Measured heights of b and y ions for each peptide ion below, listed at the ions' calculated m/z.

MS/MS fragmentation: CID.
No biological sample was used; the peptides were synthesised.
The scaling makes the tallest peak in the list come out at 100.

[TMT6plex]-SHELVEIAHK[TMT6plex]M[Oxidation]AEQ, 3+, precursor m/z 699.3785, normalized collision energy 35
651.340/100 [y9++] 462.753/51 [b6++]
801.972/23 [b10++] 586.818/20 [y8++]
924.499/20 [b6] 519.295/14 [b7++]
988.508/14 [y6] 348.698/11 [b4++]
583.304/11 [b3] 623.343/11 [b9++]
851.449/11 [y5] 1108.620/11 [b8]
398.232/9 [b5++] 494.192/9 [y4]
554.814/9 [b8++] 795.456/9 [b5]
454.261/6 [b2] 530.276/6 [y7++]
975.530/6 [b13++] 1037.583/6 [b7]
1059.545/6 [y7] 292.156/3 [b3++]

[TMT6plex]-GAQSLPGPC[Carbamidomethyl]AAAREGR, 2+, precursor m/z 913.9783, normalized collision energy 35
686.403/100 [b5] 573.319/68 [b4]
1141.553/55 [y11] 1595.816/50 [b14]
826.922/45 [b15++] 486.287/27 [b3]
1652.838/23 [b15] 659.358/14 [y6]
733.890/14 [b13++] 770.886/14 [y15++]
798.412/14 [b14++] 840.478/14 [b7]
1254.637/14 [y12] 1466.774/14 [b13]
358.229/9 [b2] 571.280/9 [y11++]
627.822/9 [y12++] 730.395/9 [y7]
735.368/9 [y14++] 890.426/9 [y8]
987.479/9 [y9] 1168.598/9 [b10]
1239.635/9 [b11] 1310.672/9 [b12]
287.192/5 [b1] 361.183/5 [y3]
783.456/5 [b6] 1044.500/5 [y10]
1097.561/5 [b9] 1341.669/5 [y13]

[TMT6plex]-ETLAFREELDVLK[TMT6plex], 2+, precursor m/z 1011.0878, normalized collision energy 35
1433.747/100 [b10] 588.428/71 [y3]
831.985/39 [y12++] 376.276/24 [y1]
717.377/17 [b10++] 1205.636/17 [b8]
816.539/16 [y5] 489.360/14 [y2]
1645.900/14 [b12] 945.582/12 [y6]
1532.816/11 [b11] 703.455/10 [y4]
823.454/10 [b12++] 644.382/7 [b4]
947.551/7 [b6] 1076.594/7 [b7]
1318.720/7 [b9] 791.450/5 [b5]
1074.624/5 [y7] 359.213/4 [b1]
573.345/4 [b3] 766.912/4 [b11++]
781.461/4 [y11++] 1662.963/4 [y12]
1377.794/3 [y9] 1448.831/3 [y10]
460.260/2 [b2] 473.295/2 [y6++]
689.401/2 [y9++] 724.919/2 [y10++]
1230.725/2 [y8] 1561.915/2 [y11]
615.866/1 [y8++] 659.864/1 [b9++]

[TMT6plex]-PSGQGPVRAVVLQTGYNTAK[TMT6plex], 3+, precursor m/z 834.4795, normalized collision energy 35
376.276/100 [y1] 1063.581/84 [b19++]
1016.081/78 [y17++] 759.951/70 [b13++]
977.539/49 [b17++] 662.403/46 [y4]
882.488/46 [y6] 920.518/46 [b16++]
810.475/43 [b14++] 983.536/43 [y7]
589.846/32 [b10++] 447.313/27 [y2]
695.922/27 [b12++] 548.361/24 [y3]
599.335/24 [b4] 656.357/24 [b5]
1079.616/24 [b9] 711.911/22 [y11++]
504.793/19 [b8++] 753.409/19 [b6]
838.986/19 [b15++] 1028.063/19 [b18++]
1111.594/19 [y8] 852.478/16 [b7]
923.541/16 [y15++] 1044.592/16 [y18++]
1224.679/16 [y9] 331.705/14 [y4++]
471.276/14 [b3] 952.052/14 [y16++]
1178.684/14 [b10] 1493.853/14 [y12]
414.255/11 [b2] 492.272/11 [y7++]
540.312/11 [b9++] 556.301/11 [y8++]
1088.108/11 [y19++] 274.684/8 [y3++]
612.843/8 [y9++] 1008.579/8 [b8]
1277.753/8 [b11] 1323.747/8 [y10]
1390.837/8 [b12] 1518.895/8 [b13]
441.748/5 [y6++] 875.015/5 [y14++]
1422.815/5 [y11]

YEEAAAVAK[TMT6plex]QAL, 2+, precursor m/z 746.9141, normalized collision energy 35
681.367/100 [b11++] 759.493/46 [y5]
645.848/31 [b10++] 688.456/31 [y4]
858.561/22 [y6] 734.336/17 [b7]
929.598/16 [y7] 1162.631/16 [b9]
581.819/15 [b9++] 600.861/15 [y10++]
805.373/14 [b8] 635.267/13 [b6]
564.230/7 [b5] 1000.635/7 [y8]
536.340/6 [y9++] 429.784/5 [y6++]
331.198/4 [y3] 493.193/4 [b4]
293.113/3 [b2] 422.156/3 [b3]
1071.672/3 [y9] 500.821/2 [y8++]
665.382/2 [y11++]

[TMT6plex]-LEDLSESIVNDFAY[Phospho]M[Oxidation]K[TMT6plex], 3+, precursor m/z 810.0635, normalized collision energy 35
766.341/100 [y3] 376.276/56 [y1]
837.378/44 [y4] 787.440/40 [b5]
523.311/38 [y2] 607.262/31 [y7++]
1116.599/30 [b8] 756.854/28 [y10++]
1215.667/25 [b9] 550.240/23 [y6++]
700.408/21 [b4] 916.482/21 [b6]
984.446/20 [y5] 656.796/19 [y8++]
713.338/17 [y9++] 492.727/16 [y5++]
1099.473/16 [y6] 1003.515/14 [b7]
1213.516/14 [y7] 587.324/12 [b3]
419.193/11 [y4++] 1444.737/11 [b11]
921.433/7 [y13++] 343.254/6 [b1]
1329.710/6 [b10] 472.297/5 [b2]
821.375/5 [y11++] 978.947/5 [y14++]
1043.468/5 [y15++] 1312.585/5 [y8]
864.891/4 [y12++] 383.674/3 [y3++]
1591.805/2 [b12] 262.159/1 [y2++]

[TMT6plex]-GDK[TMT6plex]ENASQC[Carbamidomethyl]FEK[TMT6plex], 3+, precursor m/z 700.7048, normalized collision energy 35
376.276/100 [y1] 849.948/86 [y10++]
652.387/59 [y3] 644.849/58 [b8++]
812.417/53 [y4] 862.919/46 [b11++]
537.303/45 [b6++] 724.864/41 [b9++]
402.219/40 [b2] 580.819/38 [b7++]
505.318/35 [y2] 444.763/27 [b4++]
501.785/27 [b5++] 940.476/24 [y5]
798.398/22 [b10++] 1027.508/19 [y6]
671.319/18 [y9++] 1098.545/12 [y7]
1212.588/10 [y8] 514.258/8 [y6++]
606.798/8 [y8++] 907.461/8 [y11++]
326.697/6 [y3++] 380.242/6 [b3++]
888.519/6 [b4] 1002.562/6 [b5]
1073.599/6 [b6] 470.742/5 [y5++]
759.477/5 [b3] 1160.631/5 [b7]
287.192/4 [b1] 549.776/4 [y7++]
1288.690/4 [b8] 1341.631/3 [y9]
406.712/1 [y4++]

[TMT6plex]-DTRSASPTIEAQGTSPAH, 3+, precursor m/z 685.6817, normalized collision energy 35
950.484/100 [b17++] 866.439/67 [b15++]
644.341/39 [b10++] 743.889/28 [b12++]
822.923/28 [b14++] 855.924/28 [y17++]
345.197/22 [b1] 324.167/17 [y3]
579.819/17 [b9++] 602.346/17 [b3]
648.315/17 [y13++] 772.399/17 [b13++]
523.277/11 [b8++] 569.268/11 [y6]
604.799/11 [y12++] 768.363/6 [y8]
847.447/6 [b6] 897.406/6 [y9]

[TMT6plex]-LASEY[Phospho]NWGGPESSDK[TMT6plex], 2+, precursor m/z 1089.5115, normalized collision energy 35
1005.505/100 [y8] 376.276/96 [y1]
948.484/60 [y7] 987.439/59 [b6]
1802.747/51 [b14] 665.367/50 [y4]
1173.518/49 [b7] 1191.584/46 [y9]
891.462/44 [y6] 1287.561/36 [b9]
414.291/34 [b2] 1230.539/32 [b8]
1513.656/29 [b11] 873.396/25 [b5]
630.366/24 [b4] 1764.732/22 [y13]
1305.627/20 [y10] 343.254/18 [b1]
1687.720/17 [b13] 1548.657/15 [y11]
501.323/14 [b3] 578.335/13 [y3]
1835.769/10 [y14] 491.303/9 [y2]
918.388/8 [y14++] 794.409/7 [y5]
474.745/6 [y7++] 774.832/6 [y11++]
1600.688/4 [b12] 596.296/3 [y9++]
653.317/3 [y10++] 839.353/3 [y12++]
882.869/3 [y13++] 503.256/2 [y8++]
1384.614/2 [b10] 1677.699/1 [y12]

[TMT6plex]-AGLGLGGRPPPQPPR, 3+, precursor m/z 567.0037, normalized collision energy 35
788.441/100 [y7] 456.285/87 [b8++]
665.893/71 [b12++] 528.334/17 [b4]
394.724/13 [y7++] 641.418/13 [b5]
594.336/12 [y5] 699.902/12 [y14++]
553.338/11 [b10++] 691.389/11 [y6]
698.440/11 [b6] 755.461/11 [b7]
346.198/9 [y6++] 369.224/9 [y3]
529.796/8 [y10++] 614.849/8 [y12++]
762.946/8 [b14++] 471.313/7 [b3]
504.811/5 [b9++] 301.207/3 [b1]
358.229/3 [b2] 601.864/3 [b11++]
671.391/3 [y13++] 714.420/3 [b13++]
911.562/3 [b8] 175.119/2 [y1]
297.672/2 [y5++] 472.775/2 [y8++]
497.283/2 [y4] 501.286/2 [y9++]
586.338/2 [y11++] 272.172/1 [y2]